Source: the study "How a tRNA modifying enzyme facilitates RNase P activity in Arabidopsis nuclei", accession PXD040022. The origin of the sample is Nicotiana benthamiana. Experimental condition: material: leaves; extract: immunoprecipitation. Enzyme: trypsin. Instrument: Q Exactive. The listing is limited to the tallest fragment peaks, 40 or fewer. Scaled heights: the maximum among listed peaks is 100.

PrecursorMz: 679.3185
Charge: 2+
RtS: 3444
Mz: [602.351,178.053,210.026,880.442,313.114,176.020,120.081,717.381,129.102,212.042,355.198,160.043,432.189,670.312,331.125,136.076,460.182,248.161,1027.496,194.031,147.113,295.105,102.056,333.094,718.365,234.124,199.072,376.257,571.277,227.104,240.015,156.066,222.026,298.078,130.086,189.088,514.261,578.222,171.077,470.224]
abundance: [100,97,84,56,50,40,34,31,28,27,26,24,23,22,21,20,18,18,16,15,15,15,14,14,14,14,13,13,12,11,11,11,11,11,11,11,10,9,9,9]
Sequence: ESNFYDPEKTK
Chance of being right: 99%
Competing matches: none
Modifications: none; Molecular formula: C60H88N14O22; Explained intensity: 55%; Bonds covered: 8 of 10; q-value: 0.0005; Measured neutral mass: 1356.622 Da; Order taken from the database: E1-S2, P7-E8
Assigned peaks:
102.056,a1
120.081,immonium F
129.102,y1-H2O
130.086,y1-NH3
136.076,immonium Y
147.113,y1
189.088,a2
199.072,b2-H2O
227.104,PE internal
248.161,y2
313.114,b3-H2O
331.125,b3
355.198,PEK internal
376.257,y3
460.182,b4-H2O
470.224,DPEK internal
514.261,y8++
571.277,y9++
602.351,y5
670.312,p-H2O++
717.381,y6
880.442,y7